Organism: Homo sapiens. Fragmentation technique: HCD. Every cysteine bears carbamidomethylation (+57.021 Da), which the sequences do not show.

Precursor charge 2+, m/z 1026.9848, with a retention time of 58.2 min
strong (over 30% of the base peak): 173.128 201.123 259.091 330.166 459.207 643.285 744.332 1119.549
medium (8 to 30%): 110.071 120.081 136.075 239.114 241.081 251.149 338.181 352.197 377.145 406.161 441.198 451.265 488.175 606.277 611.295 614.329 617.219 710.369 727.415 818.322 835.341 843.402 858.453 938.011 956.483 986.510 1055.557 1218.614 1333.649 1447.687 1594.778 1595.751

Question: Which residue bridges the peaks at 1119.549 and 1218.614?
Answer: It works out to 99.065, which fits valine (V) (residue mass 99.068).

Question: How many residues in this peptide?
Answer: Residue count: 18.

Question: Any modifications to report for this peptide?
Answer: No modification to report.

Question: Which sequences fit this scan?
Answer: SLEEFNDVYLVTHLMGAD - confident, 99%

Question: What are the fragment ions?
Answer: {"a2": 173.128, "b2": 201.123, "y10": 1119.549, "y7": 744.332, "internal-EE": 259.091, "y6": 643.285, "b3": 330.166, "b4": 459.207, "y9": 956.483, "internal-THL": 352.197, "y8": 843.402, "y13": 1447.687, "immonium F": 120.081, "internal-LVTH": 451.265, "y12": 1333.649, "internal-EE-H2O": 241.081, "y11": 1218.614, "internal-FND": 377.145, "internal-TH": 239.114, "b4-H2O": 441.198, "immonium H": 110.071, "internal-EEF": 406.161, "internal-HL": 251.149, "internal-VTH": 338.181, "b7": 835.341, "immonium Y": 136.075, "b7-NH3": 818.322, "b5": 606.277}